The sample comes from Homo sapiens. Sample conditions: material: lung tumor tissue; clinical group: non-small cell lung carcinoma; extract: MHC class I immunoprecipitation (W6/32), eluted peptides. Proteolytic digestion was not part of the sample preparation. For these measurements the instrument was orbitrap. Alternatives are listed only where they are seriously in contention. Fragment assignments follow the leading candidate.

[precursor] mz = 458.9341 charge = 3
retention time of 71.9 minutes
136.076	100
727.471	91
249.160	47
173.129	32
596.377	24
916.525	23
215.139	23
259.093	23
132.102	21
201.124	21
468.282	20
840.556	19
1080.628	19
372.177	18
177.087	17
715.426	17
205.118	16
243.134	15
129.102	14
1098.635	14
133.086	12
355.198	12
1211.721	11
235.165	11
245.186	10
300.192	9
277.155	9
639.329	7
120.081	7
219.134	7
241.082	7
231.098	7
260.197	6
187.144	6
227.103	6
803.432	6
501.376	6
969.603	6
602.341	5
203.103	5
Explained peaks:
* 132.102 = y1 +L
* 260.197 = y2 +K
* 187.144 = y3^2+ +L
* 501.376 = y4 +K
* 727.471 = y6 +PE
* 840.556 = y7 +L
* 969.603 = y8 +E
* 1098.635 = y9 +E
* 1211.721 = y10 +L
* 277.155 = b2 +YL
* 1080.628 = y9-18
* 249.160 = a2
* 215.139 = int(LE-28)
* 227.103 = int(PE)
* 231.098 = int(EE-28)
* 241.082 = int(EE-18)
* 243.134 = int(LE)
* 259.093 = int(EE)
* 355.198 = int(PEK)
* 372.177 = int(LEE)
* 468.282 = int(LPEK)
* 596.377 = int(PEKLK)
* 136.076 = Imm-Y
Possible sequences:
- YLEELPEKLKL (0.99)
PTMs: none | Formula: C65H107N13O19 | Monoisotopic mass: 1373.7806 Da | Intensity explained: 70% | Neutral mass: 1373.780 Da | Residues whose order the peaks leave open: P6-E7